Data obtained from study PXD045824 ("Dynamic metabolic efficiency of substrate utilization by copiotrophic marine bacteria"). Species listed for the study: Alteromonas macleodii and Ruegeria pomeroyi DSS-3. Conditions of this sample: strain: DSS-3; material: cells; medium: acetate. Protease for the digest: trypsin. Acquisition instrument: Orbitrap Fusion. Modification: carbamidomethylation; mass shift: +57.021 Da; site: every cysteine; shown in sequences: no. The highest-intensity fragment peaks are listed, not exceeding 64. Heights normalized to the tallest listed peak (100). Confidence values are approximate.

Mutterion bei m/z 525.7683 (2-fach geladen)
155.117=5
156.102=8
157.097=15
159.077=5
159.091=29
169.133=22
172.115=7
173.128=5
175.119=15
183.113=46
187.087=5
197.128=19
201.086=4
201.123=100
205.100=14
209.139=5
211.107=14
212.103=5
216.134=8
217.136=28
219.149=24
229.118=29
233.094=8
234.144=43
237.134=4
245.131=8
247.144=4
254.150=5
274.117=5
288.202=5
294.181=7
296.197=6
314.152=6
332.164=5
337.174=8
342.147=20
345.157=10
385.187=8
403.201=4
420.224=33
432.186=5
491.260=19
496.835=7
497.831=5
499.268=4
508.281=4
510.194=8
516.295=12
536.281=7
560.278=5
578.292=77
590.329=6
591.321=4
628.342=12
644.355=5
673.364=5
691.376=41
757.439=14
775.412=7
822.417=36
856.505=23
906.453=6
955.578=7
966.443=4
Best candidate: EVMLSAWSK
Conf.: very strong
Other possibilities: nothing close
Chemical formula: C47H75N11O14S
Monoisotopic mass: 1049.5216 Da
Precursor mass error: +0.5 ppm
Bonds covered: 6 of 8
Protein: Replication protein (repA, Q5LKS5)
Location: 422-430
Organism: Ruegeria pomeroyi
Residues the ladder does not order: E1-V2, S8-K9
Explained peaks: 159.077 [internal SA] | 159.091 [Imm-W] | 201.123 [a2] | 211.107 [b2-H2O] | 216.134 [y2-H2O] | 217.136 [internal ML-CO] | 229.118 [b2] | 234.144 [y2] | 245.131 [internal ML] | 274.117 [internal WS] | 332.164 [a3] | 342.147 [b3-H2O] | 345.157 [internal SAW] | 403.201 [y3-NH3] | 420.224 [y3] | 432.186 [internal SAWS] | 491.260 [y4] | 560.278 [b5] | 578.292 [y5] | 673.364 [y6-H2O] | 691.376 [y6] | 822.417 [y7]